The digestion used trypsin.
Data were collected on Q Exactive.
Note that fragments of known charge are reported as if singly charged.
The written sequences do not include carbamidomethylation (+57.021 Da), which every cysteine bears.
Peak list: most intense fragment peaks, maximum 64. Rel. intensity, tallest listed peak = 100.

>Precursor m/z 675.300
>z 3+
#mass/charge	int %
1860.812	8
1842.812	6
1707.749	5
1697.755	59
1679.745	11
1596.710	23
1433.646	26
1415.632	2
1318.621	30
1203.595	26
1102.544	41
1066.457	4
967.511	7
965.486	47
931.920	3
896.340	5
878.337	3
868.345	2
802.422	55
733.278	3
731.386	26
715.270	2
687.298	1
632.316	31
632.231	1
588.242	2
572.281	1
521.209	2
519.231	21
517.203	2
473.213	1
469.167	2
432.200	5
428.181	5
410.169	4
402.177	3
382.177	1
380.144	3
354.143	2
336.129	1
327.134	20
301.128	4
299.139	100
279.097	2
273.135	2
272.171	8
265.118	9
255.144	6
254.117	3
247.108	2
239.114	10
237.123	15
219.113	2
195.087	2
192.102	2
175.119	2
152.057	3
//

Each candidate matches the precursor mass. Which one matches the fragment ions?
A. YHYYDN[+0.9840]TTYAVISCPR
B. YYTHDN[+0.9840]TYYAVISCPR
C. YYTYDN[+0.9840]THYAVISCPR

C

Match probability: 0.98
Peaks accounted for:
175.119,y1
272.171,y2
432.200,y3
519.231,y4
632.316,y5
731.386,y6
802.422,y7
965.486,y8
1102.544,y9
1203.595,y10
1318.621,y11
1433.646,y12
1596.710,y13
1697.755,y14
1860.812,y15
327.134,b2
428.181,b3
255.144,y2-NH3
1415.632,y12-H2O
1679.745,y14-H2O
1842.812,y15-H2O
410.169,b3-H2O
868.345,b14-NH3 2+
299.139,a2
237.123,int. YT-CO
239.114,int. TH
247.108,int. YT-H2O
265.118,int. YT
273.135,int. HY-CO
279.097,int. YD
301.128,int. HY
336.129,int. N[+0.9840]TH-H2O
354.143,int. N[+0.9840]TH
380.144,int. TYD
402.177,int. THY
469.167,int. DN[+0.9840]TH
473.213,int. THYA
517.203,int. N[+0.9840]THY